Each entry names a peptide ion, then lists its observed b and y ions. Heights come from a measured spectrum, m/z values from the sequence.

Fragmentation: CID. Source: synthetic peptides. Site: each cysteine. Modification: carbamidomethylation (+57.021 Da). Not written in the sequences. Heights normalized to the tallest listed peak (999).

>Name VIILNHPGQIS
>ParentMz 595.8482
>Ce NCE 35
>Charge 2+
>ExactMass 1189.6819
#m/z	相対強度	帰属
213.1598	20	b2
326.2438	999	b3
433.2299	10	y8²⁺
439.3279	190	b4
486.7849	80	b9²⁺
489.7720	70	y9²⁺
501.2667	20	y5
543.3269	140	b10²⁺
638.3256	20	y6
690.4297	20	b6
752.3686	50	y7
865.4526	70	y8
972.5625	50	b9
978.5367	70	y9
END

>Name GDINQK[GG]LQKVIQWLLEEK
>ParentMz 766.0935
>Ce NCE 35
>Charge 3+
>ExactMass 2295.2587
#m/z	相対強度	帰属
259.6447	30	y4²⁺
276.1554	100	y2
286.1397	90	b3
316.1867	20	y5²⁺
385.6932	20	b6²⁺
400.1827	90	b4
405.1980	150	y3
409.2263	390	y6²⁺
442.2352	40	b7²⁺
473.2556	60	y7²⁺
506.2645	150	b8²⁺
518.2820	420	y4
528.2413	180	b5
529.7977	140	y8²⁺
570.3120	240	b9²⁺
579.3319	30	y9²⁺
619.8462	210	b10²⁺
631.3661	639	y5
643.3793	70	y10²⁺
676.3882	999	b11²⁺
707.4086	150	y11²⁺
740.4175	639	b12²⁺
770.3792	50	b6
817.4454	689	y6
833.4572	220	b13²⁺
883.4632	70	b7
885.0197	250	y13²⁺
889.9992	260	b14²⁺
945.5040	799	y7
946.5413	859	b15²⁺
949.0489	170	y14²⁺
1006.0704	579	y15²⁺
1011.0626	450	b16²⁺
1011.5218	320	b8
1058.5880	709	y8
1062.6124	90	y16²⁺
1075.5839	210	b17²⁺
1120.1259	30	y17²⁺
1139.6167	40	b9
1157.6565	270	y9
1238.6852	60	b10
1285.7515	50	y10
1351.7692	30	b11
END

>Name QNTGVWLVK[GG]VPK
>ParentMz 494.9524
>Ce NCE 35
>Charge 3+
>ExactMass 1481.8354
#m/z	相対強度	帰属
147.1128	30	y1
243.1088	130	b2
244.1656	390	y2
293.1896	160	y4²⁺
342.7238	639	y5²⁺
343.2340	609	y3
344.1565	90	b3
399.2658	350	y6²⁺
401.1779	180	b4
500.2463	50	b5
541.8397	80	y8²⁺
570.8116	180	b9²⁺
585.3719	999	y4
620.8743	290	y10²⁺
668.8723	330	b11²⁺
677.8957	90	y11²⁺
684.4403	999	y5
686.3256	350	b6
797.5244	130	y6
799.4097	300	b7
898.4781	80	b8
END

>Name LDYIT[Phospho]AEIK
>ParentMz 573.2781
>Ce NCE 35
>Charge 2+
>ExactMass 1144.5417
#m/z	相対強度	帰属
229.1183	390	b2
230.6419	30	y4²⁺
260.1969	210	y2
389.2395	100	y3
392.1816	390	b3
459.2226	829	y7²⁺
460.2766	250	y4
505.2657	180	b4
516.7361	40	y8²⁺
641.2906	719	y5
754.3746	420	y6
757.3168	20	b6
886.3594	100	b7
917.4380	999	y7
999.4435	90	b8
1032.4650	150	y8
END

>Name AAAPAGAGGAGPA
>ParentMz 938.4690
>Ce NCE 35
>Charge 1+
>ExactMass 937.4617
#m/z	相対強度	帰属
372.1878	20	y5
382.2085	10	b5
429.2092	40	y6
500.2463	70	y7
510.2671	50	b7
557.2678	70	y8
567.2885	90	b8
624.3100	270	b9
628.3049	80	y9
695.3471	420	b10
725.3577	719	y10
752.3686	360	b11
796.3948	999	y11
849.4213	260	b12
867.4319	30	y12
END

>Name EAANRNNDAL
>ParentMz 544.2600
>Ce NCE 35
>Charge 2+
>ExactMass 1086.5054
#m/z	相対強度	帰属
201.0870	22	b2
203.1390	78	y2
318.1660	44	y3
386.1670	22	b4
408.7016	22	y7²⁺
432.2089	44	y4
443.1941	278	b8²⁺
444.2201	144	y8²⁺
478.7127	999	b9²⁺
479.7387	55	y9²⁺
656.3110	22	b6
702.3529	33	y6
770.3540	44	b7
816.3959	100	y7
885.3809	122	b8
887.4330	78	y8
956.4180	67	b9
END

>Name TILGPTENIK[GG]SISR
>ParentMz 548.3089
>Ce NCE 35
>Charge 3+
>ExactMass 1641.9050
#m/z	相対強度	帰属
188.1212	10	y3²⁺
215.1390	130	b2
328.2231	20	b3
352.7061	20	y5²⁺
385.2445	10	b4
462.2671	30	y4
591.3299	10	b10²⁺
629.8411	110	y10²⁺
658.3519	290	y11²⁺
704.4050	10	y5
714.8939	999	y12²⁺
END

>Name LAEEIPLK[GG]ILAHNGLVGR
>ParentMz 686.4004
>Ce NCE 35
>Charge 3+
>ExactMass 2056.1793
#m/z	相対強度	帰属
314.1711	30	b3
331.2088	20	y3
376.7117	20	y7²⁺
412.2303	20	y8²⁺
443.2137	130	b4
444.2929	30	y4
468.7723	30	y9²⁺
501.3144	140	y5
525.3143	20	y10²⁺
556.2977	100	b5
615.3573	50	y6
646.3833	30	y11²⁺
653.3505	20	b6
702.9254	20	y12²⁺
721.9219	10	b12²⁺
751.4517	909	y13²⁺
752.4162	999	y7
778.9434	20	b13²⁺
807.9938	190	y14²⁺
823.4533	50	y8
863.9962	40	b15²⁺
872.5150	140	y15²⁺
913.5303	20	b16²⁺
936.5374	240	y9
972.5549	40	y17²⁺
END